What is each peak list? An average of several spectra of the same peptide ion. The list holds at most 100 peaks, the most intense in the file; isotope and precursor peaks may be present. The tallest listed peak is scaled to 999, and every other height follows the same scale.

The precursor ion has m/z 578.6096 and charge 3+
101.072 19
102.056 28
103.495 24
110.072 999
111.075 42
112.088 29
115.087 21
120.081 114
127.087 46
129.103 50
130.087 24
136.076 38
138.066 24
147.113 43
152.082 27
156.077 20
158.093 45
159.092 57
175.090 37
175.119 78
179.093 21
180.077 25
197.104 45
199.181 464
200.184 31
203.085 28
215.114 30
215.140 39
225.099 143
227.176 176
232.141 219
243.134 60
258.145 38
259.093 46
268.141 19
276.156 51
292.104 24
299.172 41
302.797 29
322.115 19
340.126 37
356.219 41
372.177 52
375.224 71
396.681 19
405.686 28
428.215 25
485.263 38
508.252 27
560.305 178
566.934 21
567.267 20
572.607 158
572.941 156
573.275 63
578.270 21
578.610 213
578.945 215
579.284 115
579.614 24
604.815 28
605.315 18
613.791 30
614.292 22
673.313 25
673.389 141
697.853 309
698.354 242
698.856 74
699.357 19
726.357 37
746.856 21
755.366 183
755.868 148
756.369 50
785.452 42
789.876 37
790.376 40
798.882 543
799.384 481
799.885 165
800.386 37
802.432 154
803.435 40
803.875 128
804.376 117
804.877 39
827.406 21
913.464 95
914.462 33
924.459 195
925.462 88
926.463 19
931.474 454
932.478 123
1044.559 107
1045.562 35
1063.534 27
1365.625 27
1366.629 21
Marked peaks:
m/z 175.119: y1
m/z 232.141: y2
m/z 508.252: y4
m/z 726.357: y6
m/z 827.406: y7
m/z 924.459: y8
m/z 604.815: y10^2
m/z 697.853: y11^2
m/z 755.366: y12^2
m/z 798.882: y13^2
m/z 225.099: b2
m/z 340.126: b3
m/z 405.686: b6^2
m/z 613.791: b10^2
m/z 158.093: y1-NH3
m/z 215.114: y2-NH3
m/z 1063.534: y9-NH3
m/z 746.856: y12-NH3^2
m/z 789.876: y13-H2O^2
m/z 790.376: y13-NH3^2
m/z 322.115: b3-H2O
m/z 396.681: b6-H2O^2
m/z 197.104: a2
m/z 572.607: p-H2O^3
m/z 578.610: p^3
m/z 101.072: imm. Q
m/z 102.056: imm. E
m/z 110.072: imm. H
m/z 112.088: imm. R-NH3
m/z 120.081: imm. F
m/z 159.092: imm. W
m/z 111.075: imm. H 13C
m/z 572.941: p-H2O^3 13C
m/z 573.275: p-H2O^3 13C2
m/z 578.945: p^3 13C
m/z 579.284: p^3 13C2
m/z 579.614: p^3 13C3
m/z 605.315: y10^2 13C
m/z 614.292: b10^2 13C
m/z 698.354: y11^2 13C
m/z 698.856: y11^2 13C2
m/z 699.357: y11^2 13C3
m/z 755.868: y12^2 13C
m/z 756.369: y12^2 13C2
m/z 799.384: y13^2 13C
m/z 799.885: y13^2 13C2
m/z 800.386: y13^2 13C3
m/z 925.462: y8 13C
m/z 926.463: y8 13C2
Top hit: HSDWQRPTFAFEGR (confident, 99%)
Mods: none
Calculated mass: 1732.8070 Da
Residues the ladder does not order: Q5-R6, F9-A10, F11-E12

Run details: Sample species: Escherichia coli. Fragmented by HCD.